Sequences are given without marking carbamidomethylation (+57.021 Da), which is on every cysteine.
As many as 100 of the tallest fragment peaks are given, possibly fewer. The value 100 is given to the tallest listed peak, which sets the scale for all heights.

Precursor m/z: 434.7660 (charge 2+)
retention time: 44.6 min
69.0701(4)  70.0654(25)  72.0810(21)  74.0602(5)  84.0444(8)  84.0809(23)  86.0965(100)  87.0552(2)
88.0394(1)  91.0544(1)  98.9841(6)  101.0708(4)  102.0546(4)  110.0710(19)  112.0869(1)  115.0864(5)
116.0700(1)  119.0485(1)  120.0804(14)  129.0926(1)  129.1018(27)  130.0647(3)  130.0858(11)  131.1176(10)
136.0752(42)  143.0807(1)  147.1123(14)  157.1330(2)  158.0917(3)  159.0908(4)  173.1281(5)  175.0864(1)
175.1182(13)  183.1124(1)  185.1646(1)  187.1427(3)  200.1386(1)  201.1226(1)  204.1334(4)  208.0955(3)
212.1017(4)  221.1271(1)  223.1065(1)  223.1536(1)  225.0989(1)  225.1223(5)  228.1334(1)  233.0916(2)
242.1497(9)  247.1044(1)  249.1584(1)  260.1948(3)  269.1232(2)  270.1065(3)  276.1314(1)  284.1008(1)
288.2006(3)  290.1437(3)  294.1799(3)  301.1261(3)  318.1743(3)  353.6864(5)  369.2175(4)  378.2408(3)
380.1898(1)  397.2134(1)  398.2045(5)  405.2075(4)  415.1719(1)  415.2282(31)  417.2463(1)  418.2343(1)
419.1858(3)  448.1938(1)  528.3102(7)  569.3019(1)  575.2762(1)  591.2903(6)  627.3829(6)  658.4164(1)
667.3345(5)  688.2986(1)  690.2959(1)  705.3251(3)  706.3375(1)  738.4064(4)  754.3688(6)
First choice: IQVLPNGK
Assignment confidence: 99%
Error: -0.4 ppm
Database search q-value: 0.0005
Stretches of unproven order: I1-Q2
Peaks accounted for: 70.0654: imm. P, 72.0810: imm. V, 84.0444: imm. Q-17, 84.0809: imm. K-17, 86.0965: imm. L/I, 87.0552: imm. N, 101.0708: imm. Q, 129.1018: y1-18, 130.0858: y1-17, 147.1123: y1, 200.1386: internal QV-28, 204.1334: y2, 212.1017: internal PN, 225.1223: b2-17, 228.1334: internal QV, 242.1497: b2, 269.1232: internal PNG, 318.1743: y3, 398.2045: y4-17, 415.2282: y4, 528.3102: y5, 627.3829: y6, 738.4064: y7-17

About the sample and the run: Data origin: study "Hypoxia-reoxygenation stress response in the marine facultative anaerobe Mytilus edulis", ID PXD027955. The sample was taken from Mytilus edulis. Sample conditions: material: digestive gland mitochondria; extract: phosphoprotein enrichment; treatment: normoxic control. Peptides were produced with trypsin as the protease. Spectrometer: Q Exactive.